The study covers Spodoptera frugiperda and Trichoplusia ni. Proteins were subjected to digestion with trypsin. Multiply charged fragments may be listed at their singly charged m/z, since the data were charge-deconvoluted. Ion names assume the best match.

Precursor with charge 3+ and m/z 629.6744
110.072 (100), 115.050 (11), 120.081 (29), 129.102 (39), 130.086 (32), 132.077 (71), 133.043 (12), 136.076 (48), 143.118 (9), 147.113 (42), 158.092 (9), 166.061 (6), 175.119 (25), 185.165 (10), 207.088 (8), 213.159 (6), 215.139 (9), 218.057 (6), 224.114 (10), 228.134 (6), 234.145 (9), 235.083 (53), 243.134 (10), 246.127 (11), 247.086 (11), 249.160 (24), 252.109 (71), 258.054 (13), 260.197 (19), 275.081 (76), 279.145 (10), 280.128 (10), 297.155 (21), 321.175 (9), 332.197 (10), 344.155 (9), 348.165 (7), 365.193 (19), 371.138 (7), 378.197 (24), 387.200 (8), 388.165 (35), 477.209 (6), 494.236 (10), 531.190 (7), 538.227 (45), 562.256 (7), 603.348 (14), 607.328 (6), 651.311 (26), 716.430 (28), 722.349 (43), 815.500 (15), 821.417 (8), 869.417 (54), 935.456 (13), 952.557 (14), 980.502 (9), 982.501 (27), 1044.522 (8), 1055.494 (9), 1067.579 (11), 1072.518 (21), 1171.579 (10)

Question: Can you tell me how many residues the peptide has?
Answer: It contains 17 residues.

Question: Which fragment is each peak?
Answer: 147.113 is y1, 260.197 is y2, 603.348 is y6, 716.430 is y7, 815.500 is y8, 952.557 is y9, 1067.579 is y10, 252.109 is b2, 365.193 is b3, 494.236 is b4, 935.456 is b8, 1072.518 is b9, 1171.579 is b10, 129.102 is y1-H2O, 130.086 is y1-NH3, 235.083 is b2-NH3, 348.165 is b3-NH3, 477.209 is b4-NH3, 1055.494 is b9-NH3, 224.114 is a2, 1044.522 is a9, 344.155 is int. TNGA, 110.072 is immonium H

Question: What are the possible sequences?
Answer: NHLELNVDHVITNGALK
Match confidence: near certain, 99%

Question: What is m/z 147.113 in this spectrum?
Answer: The peak at m/z 147.113 belongs to y1, i.e. the last residue (K), charge 1+.

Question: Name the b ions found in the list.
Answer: b2, b3, b4, b8, b9 and b10.

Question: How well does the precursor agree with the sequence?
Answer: Since the calculated m/z is 629.6743, the error works out to +0.2 ppm.

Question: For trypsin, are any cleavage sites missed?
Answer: The peptide contains none.